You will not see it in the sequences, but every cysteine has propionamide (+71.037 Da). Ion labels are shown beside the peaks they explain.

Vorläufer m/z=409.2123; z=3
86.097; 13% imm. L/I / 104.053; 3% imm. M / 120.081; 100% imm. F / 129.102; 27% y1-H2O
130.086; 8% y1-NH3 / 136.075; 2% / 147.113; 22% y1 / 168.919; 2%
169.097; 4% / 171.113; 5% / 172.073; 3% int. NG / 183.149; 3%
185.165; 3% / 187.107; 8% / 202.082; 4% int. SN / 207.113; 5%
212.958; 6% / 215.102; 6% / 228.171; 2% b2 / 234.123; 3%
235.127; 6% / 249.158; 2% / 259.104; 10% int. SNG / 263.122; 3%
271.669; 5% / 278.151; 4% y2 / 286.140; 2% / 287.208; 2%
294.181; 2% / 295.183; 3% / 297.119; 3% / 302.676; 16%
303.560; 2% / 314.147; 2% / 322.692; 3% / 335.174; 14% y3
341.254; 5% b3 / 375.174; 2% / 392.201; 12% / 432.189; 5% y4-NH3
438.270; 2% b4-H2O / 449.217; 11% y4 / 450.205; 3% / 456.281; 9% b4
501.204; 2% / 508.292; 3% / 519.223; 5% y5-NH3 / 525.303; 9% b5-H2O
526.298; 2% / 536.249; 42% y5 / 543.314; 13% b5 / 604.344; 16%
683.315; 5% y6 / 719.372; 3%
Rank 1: KVLDSFSNGMK
Confidence: near certain
Molecular formula: C53H88N14O17S; Monoisotopic mass: 1224.6173 Da; Error: -1.8 ppm; Backbone bonds with an ion: 9 of 10; Source protein: Hemoglobin subunit beta (HBB, P02070); Location: 65-75; Observed mass: 1224.615 Da

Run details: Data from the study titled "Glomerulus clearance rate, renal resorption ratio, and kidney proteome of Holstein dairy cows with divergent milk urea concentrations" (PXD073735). Species: Bos taurus. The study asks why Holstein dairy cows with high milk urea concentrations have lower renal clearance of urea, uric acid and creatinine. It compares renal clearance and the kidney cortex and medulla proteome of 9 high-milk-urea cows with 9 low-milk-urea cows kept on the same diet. The sample: strain: German Holstein; material: kidney cortex and medulla; medium: total mixed ration, 15% crude protein. Proteins were subjected to digestion with trypsin. MS used: Q Exactive HF.